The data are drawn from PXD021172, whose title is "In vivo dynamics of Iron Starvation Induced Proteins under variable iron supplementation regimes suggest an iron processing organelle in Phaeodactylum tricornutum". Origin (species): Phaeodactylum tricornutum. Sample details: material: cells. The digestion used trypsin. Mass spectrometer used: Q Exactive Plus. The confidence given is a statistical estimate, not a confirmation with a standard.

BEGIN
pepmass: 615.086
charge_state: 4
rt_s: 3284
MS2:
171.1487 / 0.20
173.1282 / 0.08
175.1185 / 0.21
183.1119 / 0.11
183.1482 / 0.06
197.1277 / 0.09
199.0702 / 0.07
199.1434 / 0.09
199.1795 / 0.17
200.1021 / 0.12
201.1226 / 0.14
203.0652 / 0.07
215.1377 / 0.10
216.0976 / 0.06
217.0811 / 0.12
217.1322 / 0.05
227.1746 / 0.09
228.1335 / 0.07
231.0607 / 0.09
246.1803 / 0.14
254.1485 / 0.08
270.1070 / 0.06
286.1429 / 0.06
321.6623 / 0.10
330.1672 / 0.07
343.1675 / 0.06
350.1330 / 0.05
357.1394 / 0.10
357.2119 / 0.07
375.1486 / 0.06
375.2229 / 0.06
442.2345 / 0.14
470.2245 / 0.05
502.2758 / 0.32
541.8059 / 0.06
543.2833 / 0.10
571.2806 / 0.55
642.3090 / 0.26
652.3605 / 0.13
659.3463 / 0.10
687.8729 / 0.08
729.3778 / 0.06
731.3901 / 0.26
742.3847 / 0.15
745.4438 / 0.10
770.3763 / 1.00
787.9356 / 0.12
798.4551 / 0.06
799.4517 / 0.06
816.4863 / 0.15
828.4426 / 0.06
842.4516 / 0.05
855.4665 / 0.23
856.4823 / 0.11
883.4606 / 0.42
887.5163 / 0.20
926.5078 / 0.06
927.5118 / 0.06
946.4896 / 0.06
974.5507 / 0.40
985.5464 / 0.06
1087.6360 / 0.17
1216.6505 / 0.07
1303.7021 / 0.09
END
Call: RGEVEAQIISASELSAAELKEVK (confidence 0.99)
PTMs: none; Molecular formula: C105H181N29O38; Intensity explained: 70%; Cleavages seen: 16 of 22; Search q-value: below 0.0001; Protein match: ATP synthase subunit O, mitochondrial (PTTT1_LOCUS46706, A0A8J9SHL9); Protein's organism: Phaeodactylum tricornutum; Measured neutral mass: 2456.315 Da
Labelled peaks: b7 = 770.3763, b5 = 571.2806, b8 = 883.4606, y9 = 974.5507, y14^2 = 731.3901, b6 = 642.3090, a8 = 855.4665, y8 = 887.5163, y10 = 1087.6360, int. II-28 = 199.1795, b14^2 = 742.3847, y7 = 816.4863, y2 = 246.1803, int. IS = 201.1226, b4 = 442.2345, y12^2 = 652.3605, y15^2 = 787.9356, int. SE = 217.0811, int. AQ = 200.1021, int. IS-18 = 183.1119, b6^2 = 321.6623, a5 = 543.2833, y6 = 745.4438, y12 = 1303.7021, int. II = 227.1746, y13^2 = 687.8729, int. IS-28 = 173.1282, int. SEL = 330.1672, int. SE-18 = 199.0702, y3-18 = 357.2119, b5^2 = 286.1429, y7-17 = 799.4517, int. SASE = 375.1486, b3 = 343.1675, y3 = 375.2229